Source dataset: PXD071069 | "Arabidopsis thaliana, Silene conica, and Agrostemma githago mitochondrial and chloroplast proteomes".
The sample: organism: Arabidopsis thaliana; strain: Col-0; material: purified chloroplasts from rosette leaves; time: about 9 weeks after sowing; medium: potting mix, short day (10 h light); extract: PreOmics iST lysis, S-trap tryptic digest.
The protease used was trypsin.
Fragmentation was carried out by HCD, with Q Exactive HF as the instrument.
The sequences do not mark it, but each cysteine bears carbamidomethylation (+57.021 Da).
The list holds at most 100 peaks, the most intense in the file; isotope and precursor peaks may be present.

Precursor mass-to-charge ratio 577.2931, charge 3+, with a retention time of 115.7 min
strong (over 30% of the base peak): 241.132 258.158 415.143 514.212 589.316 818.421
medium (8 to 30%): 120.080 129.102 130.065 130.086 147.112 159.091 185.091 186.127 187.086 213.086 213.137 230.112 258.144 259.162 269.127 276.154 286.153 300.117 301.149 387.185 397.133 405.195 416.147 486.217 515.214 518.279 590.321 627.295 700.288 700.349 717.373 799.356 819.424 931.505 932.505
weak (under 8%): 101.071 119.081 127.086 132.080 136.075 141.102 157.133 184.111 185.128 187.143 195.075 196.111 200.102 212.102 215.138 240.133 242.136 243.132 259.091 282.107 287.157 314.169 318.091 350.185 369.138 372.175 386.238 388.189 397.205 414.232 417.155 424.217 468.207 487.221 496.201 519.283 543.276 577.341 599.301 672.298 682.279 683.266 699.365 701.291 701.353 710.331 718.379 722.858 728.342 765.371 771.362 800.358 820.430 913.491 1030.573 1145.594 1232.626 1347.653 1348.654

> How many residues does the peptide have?
15 residues.

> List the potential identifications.
WVPDSDVITQALEEK
ID confidence: 99%

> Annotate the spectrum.
147.112: y1+ | 276.154: y2+ | 405.195: y3+ | 518.279: y4+ | 589.316: y5+ | 717.373: y6+ | 818.421: y7+ | 931.505: y8+ | 1030.573: y9+ | 1145.594: y10+ | 1232.626: y11+ | 1347.653: y12+ | 722.858: y13++ | 286.153: b2+ | 700.288: b6+ | 799.356: b7+ | 129.102: y1-H2O+ | 130.086: y1-NH3+ | 258.144: y2-H2O+ | 387.185: y3-H2O+ | 699.365: y6-H2O+ | 700.349: y6-NH3+ | 350.185: y6-H2O++ | 913.491: y8-H2O+ | 682.279: b6-H2O+ | 258.158: a2+ | 672.298: a6+ | 771.362: a7+ | 157.133: AL-CO internal | 185.091: PD-CO internal | 185.128: AL internal | 187.143: IT-CO internal | 200.102: QA internal | 212.102: TQ-H2O internal | 213.086: PD internal | 215.138: IT internal | 230.112: TQ internal | 243.132: LE internal | 259.091: EE internal | 282.107: PDS-H2O internal | 300.117: PDS internal | 301.149: TQA internal | 314.169: ALE internal | 318.091: DSD internal | 372.175: LEE internal | 414.232: ITQA internal | 415.143: PDSD internal | 514.212: PDSDV internal | 627.295: PDSDVI internal | 101.071: immonium Q | 159.091: immonium W | 259.162: a2+ 13C | 287.157: b2+ 13C | 388.189: y3-H2O+ 13C | 416.147: PDSD internal 13C | 515.214: PDSDV internal 13C | 519.283: y4+ 13C | 590.321: y5+ 13C | 701.291: b6+ 13C | 701.353: y6-NH3+ 13C | 718.379: y6+ 13C | 800.358: b7+ 13C | 819.424: y7+ 13C | 820.430: y7+ 13C2 | 932.505: y8+ 13C | 1348.654: y12+ 13C

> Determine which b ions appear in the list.
b2, b6 and b7.

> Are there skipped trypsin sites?
None were missed.

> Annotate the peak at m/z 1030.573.
What appears at m/z 1030.573 is y9+, namely the last 9 residues (VITQALEEK), charge 1+.